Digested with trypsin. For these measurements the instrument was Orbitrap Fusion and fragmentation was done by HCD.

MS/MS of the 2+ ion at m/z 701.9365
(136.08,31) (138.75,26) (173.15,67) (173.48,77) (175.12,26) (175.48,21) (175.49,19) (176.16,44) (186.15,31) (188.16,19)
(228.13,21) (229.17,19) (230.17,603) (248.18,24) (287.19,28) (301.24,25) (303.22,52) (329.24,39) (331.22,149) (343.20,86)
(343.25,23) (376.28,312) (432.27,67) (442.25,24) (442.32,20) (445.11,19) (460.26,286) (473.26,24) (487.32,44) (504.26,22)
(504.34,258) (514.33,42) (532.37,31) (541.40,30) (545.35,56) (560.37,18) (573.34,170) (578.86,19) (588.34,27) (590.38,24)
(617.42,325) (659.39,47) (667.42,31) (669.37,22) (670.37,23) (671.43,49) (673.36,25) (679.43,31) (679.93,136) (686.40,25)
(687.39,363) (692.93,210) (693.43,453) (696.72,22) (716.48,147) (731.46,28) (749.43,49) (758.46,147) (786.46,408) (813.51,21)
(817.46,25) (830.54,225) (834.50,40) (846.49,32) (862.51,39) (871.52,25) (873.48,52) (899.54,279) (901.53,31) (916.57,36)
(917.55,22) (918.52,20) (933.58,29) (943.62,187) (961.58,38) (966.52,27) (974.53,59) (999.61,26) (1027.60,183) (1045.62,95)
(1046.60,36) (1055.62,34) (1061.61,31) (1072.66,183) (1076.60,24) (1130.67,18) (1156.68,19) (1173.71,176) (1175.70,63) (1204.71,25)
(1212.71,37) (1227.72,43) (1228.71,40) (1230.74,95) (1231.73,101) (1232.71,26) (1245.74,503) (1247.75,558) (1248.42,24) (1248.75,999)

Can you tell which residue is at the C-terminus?
K (lysine).

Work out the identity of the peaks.
376.28 (y1 +K[TMT6plex]); 504.34 (y2 +Q); 617.42 (y3 +L); 716.48 (y4 +V); 830.54 (y5 +N); 943.62 (y6 +L); 1072.66 (y7 +E); 331.22 (b1 +[TMT6plex]-T); 460.26 (b2 +E); 573.34 (b3 +L); 687.39 (b4 +N); 786.46 (b5 +V); 899.54 (b6 +L); 1027.60 (b7 +Q); 813.51 (y5-NH3); 1055.62 (y7-NH3); 442.25 (b2-H2O); 669.37 (b4-H2O); 303.22 (a1); 432.27 (a2); 545.35 (a3); 659.39 (a4); 758.46 (a5); 999.61 (a7); 692.93 (prec-H2O^2); 693.43 (prec-NH3^2); 228.13 (int. LN); 230.17 (cleaved tag)

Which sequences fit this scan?
[TMT6plex]-TELNVLQK[TMT6plex]
Posterior probability: 0.99

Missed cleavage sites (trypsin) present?
None.

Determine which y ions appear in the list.
y1, y2, y3, y4, y5, y6 and y7.

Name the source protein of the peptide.
Protein kinase domain-containing protein (CHLRE_12g507750v5, A0A2K3D2U5), residues 195 to 202.